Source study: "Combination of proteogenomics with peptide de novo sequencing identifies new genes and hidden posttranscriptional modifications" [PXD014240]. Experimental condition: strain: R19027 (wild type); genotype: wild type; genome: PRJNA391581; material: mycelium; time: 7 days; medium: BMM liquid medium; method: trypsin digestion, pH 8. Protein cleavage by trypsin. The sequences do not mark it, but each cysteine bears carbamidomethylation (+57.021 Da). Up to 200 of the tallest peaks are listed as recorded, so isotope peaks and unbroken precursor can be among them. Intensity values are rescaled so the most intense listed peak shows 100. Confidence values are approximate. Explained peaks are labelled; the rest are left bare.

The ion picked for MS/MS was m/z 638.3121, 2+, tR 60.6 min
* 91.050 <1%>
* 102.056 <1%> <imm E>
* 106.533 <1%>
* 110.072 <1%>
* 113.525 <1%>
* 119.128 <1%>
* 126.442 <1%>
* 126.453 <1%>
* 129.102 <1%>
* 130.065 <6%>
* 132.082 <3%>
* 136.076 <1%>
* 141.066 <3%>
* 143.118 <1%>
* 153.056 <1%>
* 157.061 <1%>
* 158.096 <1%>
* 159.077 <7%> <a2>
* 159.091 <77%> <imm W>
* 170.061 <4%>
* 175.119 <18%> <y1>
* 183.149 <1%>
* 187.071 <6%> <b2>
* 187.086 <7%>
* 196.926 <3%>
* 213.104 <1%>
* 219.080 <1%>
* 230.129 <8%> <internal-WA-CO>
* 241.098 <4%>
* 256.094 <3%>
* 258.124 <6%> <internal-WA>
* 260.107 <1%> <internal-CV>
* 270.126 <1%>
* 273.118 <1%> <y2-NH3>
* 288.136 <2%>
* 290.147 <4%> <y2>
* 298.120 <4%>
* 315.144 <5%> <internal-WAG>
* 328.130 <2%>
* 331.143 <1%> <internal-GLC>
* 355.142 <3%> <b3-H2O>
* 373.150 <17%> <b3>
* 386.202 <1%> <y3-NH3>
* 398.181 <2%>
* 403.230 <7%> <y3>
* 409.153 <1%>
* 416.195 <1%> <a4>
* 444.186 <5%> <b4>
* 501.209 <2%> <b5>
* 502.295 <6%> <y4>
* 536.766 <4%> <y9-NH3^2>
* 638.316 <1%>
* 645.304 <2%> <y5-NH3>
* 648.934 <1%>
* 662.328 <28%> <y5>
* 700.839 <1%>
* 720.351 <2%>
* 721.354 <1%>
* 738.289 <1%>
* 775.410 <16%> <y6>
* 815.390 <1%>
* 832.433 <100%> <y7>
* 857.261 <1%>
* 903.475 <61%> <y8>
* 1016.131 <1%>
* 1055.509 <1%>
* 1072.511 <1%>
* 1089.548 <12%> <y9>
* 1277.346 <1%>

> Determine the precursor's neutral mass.
From (m/z − 1.00728) × 2 we get 1274.610 Da.

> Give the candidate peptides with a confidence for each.
GEWAGLCVLDR, very high

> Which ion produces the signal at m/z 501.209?
The peak at m/z 501.209 is b5: the first 5 residues (GEWAG), charge 1+.

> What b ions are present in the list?
b2, b3, b4 and b5.

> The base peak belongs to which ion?
Peak m/z 832.433 -> y7: the last 7 residues (GLCVLDR), charge 1+.